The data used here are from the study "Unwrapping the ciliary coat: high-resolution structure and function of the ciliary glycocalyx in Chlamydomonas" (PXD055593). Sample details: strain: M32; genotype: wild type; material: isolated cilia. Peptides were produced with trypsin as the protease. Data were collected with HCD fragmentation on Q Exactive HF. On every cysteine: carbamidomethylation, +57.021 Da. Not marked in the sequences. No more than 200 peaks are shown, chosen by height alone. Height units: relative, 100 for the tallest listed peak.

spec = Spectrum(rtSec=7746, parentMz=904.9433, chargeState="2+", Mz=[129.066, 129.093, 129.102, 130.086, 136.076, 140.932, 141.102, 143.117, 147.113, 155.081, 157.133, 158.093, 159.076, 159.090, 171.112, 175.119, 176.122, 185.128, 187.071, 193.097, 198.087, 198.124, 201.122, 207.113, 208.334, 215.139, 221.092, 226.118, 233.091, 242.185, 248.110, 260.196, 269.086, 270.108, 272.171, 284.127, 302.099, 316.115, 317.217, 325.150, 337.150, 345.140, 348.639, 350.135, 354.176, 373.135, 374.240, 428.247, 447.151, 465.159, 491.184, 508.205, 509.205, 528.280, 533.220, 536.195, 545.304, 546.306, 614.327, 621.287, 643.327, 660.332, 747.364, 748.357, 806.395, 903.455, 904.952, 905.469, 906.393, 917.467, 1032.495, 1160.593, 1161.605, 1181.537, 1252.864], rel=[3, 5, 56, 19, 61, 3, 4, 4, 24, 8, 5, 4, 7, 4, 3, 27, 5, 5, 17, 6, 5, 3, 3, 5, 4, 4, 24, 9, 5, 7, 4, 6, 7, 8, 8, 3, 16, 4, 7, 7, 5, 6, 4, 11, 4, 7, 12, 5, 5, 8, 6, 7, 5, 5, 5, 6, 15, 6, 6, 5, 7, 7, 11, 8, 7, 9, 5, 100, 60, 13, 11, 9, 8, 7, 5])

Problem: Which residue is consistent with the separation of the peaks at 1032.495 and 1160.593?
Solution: The separation is 128.098, consistent with lysine (K) at residue mass 128.095.

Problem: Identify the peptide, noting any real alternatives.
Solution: YGEDALKDGISDGNGGLK 99%

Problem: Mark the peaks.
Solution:
y1-H2O+: 129.102
y1-NH3+: 130.086
imm Y: 136.076
internal GI-CO: 143.117
y1+: 147.113
internal AL-CO: 157.133
internal GE-CO: 159.076
internal GI: 171.112
internal AL: 185.128
internal GE: 187.071
a2+: 193.097
internal IS: 201.122
b2+: 221.092
y2-H2O+: 242.185
y2+: 260.196
internal GED: 302.099
internal EDA: 316.115
y3+: 317.217
b3+: 350.135
internal GEDA: 373.135
y4+: 374.240
internal DALK: 428.247
b4-H2O+: 447.151
b4+: 465.159
a5+: 508.205
y6-NH3+: 528.280
b5+: 536.195
y6+: 545.304
y6+ isotope: 546.306
y7+: 660.332
y8+: 747.364
y10+: 917.467
y11+: 1032.495
y12+: 1160.593
y12+ isotope: 1161.605

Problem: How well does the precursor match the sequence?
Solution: Taking 904.9367 as the calculated m/z, the error equals +7.3 ppm.

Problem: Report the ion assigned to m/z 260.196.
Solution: Ion y2+ is the peak at m/z 260.196: the last 2 residues (LK), charge 1+.

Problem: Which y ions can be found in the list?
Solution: y1, y2, y3, y4, y6, y7, y8, y10, y11 and y12.